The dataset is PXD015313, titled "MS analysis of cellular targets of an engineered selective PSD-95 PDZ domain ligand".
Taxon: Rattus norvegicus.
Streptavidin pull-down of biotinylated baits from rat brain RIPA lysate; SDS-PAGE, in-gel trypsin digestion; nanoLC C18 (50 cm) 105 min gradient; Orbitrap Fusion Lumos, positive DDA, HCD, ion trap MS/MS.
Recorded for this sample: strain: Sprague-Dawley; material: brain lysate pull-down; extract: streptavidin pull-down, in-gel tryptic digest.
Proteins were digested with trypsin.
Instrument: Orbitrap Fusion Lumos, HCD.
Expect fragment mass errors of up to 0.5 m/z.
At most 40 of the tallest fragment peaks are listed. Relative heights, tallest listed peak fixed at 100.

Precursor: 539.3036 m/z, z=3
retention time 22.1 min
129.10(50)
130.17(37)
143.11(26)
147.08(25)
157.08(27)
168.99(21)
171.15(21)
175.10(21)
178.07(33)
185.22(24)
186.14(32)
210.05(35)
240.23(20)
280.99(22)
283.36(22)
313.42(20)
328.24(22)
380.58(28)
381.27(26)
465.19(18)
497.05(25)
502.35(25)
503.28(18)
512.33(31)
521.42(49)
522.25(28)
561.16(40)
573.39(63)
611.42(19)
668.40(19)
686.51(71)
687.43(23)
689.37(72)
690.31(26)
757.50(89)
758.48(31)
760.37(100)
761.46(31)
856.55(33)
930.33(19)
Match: RAM[Oxidation]GEQAVALAK[Carbamidomethyl]AVK - more likely than not, 70%
Neutral mass: 1614.889 Da
Annotated peaks:
129.10(50) = a1 or y1-H2O
130.17(37) = ?
143.11(26) = ?
147.08(25) = y1
157.08(27) = ?
168.99(21) = ?
171.15(21) = ?
175.10(21) = ?
178.07(33) = ?
185.22(24) = ?
186.14(32) = ?
210.05(35) = ?
240.23(20) = ?
280.99(22) = ?
283.36(22) = ?
313.42(20) = ?
328.24(22) = ?
380.58(28) = b7²⁺
381.27(26) = ?
465.19(18) = ?
497.05(25) = ?
502.35(25) = y4
503.28(18) = ?
512.33(31) = ?
521.42(49) = ?
522.25(28) = ?
561.16(40) = b5
573.39(63) = y5
611.42(19) = ?
668.40(19) = y6-H2O
686.51(71) = y6
687.43(23) = y6 13C
689.37(72) = b6
690.31(26) = b6 13C
757.50(89) = y7
758.48(31) = y7 13C
760.37(100) = b7
761.46(31) = b7 13C
856.55(33) = y8
930.33(19) = b9